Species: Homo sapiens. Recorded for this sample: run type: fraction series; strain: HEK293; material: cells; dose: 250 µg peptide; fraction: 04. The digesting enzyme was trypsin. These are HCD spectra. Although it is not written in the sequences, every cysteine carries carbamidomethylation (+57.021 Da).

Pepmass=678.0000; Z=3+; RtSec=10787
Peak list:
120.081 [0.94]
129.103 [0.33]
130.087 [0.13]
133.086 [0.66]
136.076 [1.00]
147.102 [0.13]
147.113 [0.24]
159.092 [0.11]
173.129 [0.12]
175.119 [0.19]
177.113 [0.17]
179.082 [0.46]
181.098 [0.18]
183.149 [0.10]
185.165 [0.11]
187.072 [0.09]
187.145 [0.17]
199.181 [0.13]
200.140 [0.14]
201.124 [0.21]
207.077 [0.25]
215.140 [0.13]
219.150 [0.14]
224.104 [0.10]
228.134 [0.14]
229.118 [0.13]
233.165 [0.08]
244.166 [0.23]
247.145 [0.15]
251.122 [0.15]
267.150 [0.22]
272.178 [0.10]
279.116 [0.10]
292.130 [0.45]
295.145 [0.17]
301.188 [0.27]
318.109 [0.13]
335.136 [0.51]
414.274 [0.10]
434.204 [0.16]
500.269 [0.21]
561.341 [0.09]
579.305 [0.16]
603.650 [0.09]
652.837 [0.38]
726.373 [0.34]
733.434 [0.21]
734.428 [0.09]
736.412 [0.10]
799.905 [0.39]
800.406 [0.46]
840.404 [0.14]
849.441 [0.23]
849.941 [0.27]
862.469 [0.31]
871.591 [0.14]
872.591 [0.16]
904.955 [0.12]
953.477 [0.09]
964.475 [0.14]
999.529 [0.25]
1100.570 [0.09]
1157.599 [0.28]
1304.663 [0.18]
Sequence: [Carbamyl]-YQVFFFGTHETAFLGPK
How sure: 99%
Mods: carbamylation on the N-terminus | Formula: C99H134N22O25 | Calculated mass: 2030.9890 Da | Mass error: -5.3 ppm | Matched intensity: 68% | Source protein: Hepatoma-derived growth factor (HDGF, P51858) | Position in protein: 45-61
Fragment matches:
147.113 y1 +K
244.166 y2 +P
301.188 y3 +G
414.274 y4 +L
561.341 y5 +F
733.434 y7 +TA
862.469 y8 +E
999.529 y9 +H
500.269 y9++
1100.570 y10 +T
1157.599 y11 +G
579.305 y11++
1304.663 y12 +F
652.837 y12++
726.373 y13++ +F
799.905 y14++ +F
849.441 y15++ +V
207.077 b1 +[Carbamyl]-Y
335.136 b2 +Q
434.204 b3 +V
129.103 y1-H2O
130.087 y1-NH3
904.955 y16-NH3++
318.109 b2-NH3
179.082 a1
200.140 internal-QV-CO
219.150 internal-VF-CO
228.134 internal-QV
247.145 internal-VF
267.150 internal-FF-CO
295.145 internal-FF
120.081 immonium F
136.076 immonium Y
800.406 y14++ M+1
849.941 y15++ M+1